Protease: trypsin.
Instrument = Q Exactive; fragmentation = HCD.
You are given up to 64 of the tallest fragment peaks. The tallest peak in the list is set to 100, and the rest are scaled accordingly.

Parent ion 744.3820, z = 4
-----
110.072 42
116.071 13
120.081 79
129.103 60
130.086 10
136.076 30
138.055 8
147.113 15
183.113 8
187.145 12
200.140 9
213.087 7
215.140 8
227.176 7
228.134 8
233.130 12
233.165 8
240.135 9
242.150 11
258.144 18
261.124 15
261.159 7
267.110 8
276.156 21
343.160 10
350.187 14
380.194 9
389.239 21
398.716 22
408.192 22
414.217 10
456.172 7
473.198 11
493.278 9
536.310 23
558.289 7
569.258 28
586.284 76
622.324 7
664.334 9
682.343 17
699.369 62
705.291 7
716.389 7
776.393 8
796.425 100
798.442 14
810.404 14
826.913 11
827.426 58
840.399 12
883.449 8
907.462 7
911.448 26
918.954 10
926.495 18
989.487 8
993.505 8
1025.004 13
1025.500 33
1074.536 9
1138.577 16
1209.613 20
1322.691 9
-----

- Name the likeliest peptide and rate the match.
  1. KDDNLLQVAM(ox)ELEHIALNDPYFIEK (99%)

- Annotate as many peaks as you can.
  * 110.072 = immonium H
* 120.081 = immonium F
* 129.103 = y1-H2O
* 130.086 = y1-NH3
* 136.076 = immonium Y
* 147.113 = y1
* 200.140 = internal NL-CO
* 213.087 = internal DP
* 227.176 = internal LL
* 228.134 = internal NL
* 233.130 = internal PY-CO
* 233.165 = internal FI-CO
* 242.150 = internal LQ
* 258.144 = y2-H2O
* 261.124 = internal PY
* 261.159 = internal FI
* 267.110 = internal EH
* 276.156 = y2
* 343.160 = internal DNL
* 350.187 = b6++
* 380.194 = internal LEH
* 389.239 = y3
* 398.716 = y6++
* 408.192 = internal PYF
* 414.217 = b7++
* 456.172 = b4-NH3
* 473.198 = b4
* 493.278 = internal LEHI
* 536.310 = y4
* 558.289 = a5
* 569.258 = b5-NH3
* 586.284 = b5
* 682.343 = b6-NH3
* 699.369 = b6
* 796.425 = y6
* 810.404 = b7-NH3
* 827.426 = b7
* 883.449 = b15++
* 907.462 = y15-NH3++
* 911.448 = y7
* 918.954 = b16++
* 926.495 = b8
* 989.487 = y16++
* 1025.004 = y17++
* 1025.500 = y8
* 1074.536 = y18++
* 1138.577 = y9
* 1209.613 = y10
* 1322.691 = y11

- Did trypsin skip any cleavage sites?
  1: after K1.

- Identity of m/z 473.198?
  The ion b4 accounts for m/z 473.198: the first 4 residues (KDDN), charge 1+.

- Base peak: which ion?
  The identity of the m/z 796.425 peak is y6: the last 6 residues (PYFIEK), charge 1+.

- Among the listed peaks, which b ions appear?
  b4, b5, b6, b7, b8, b15 and b16.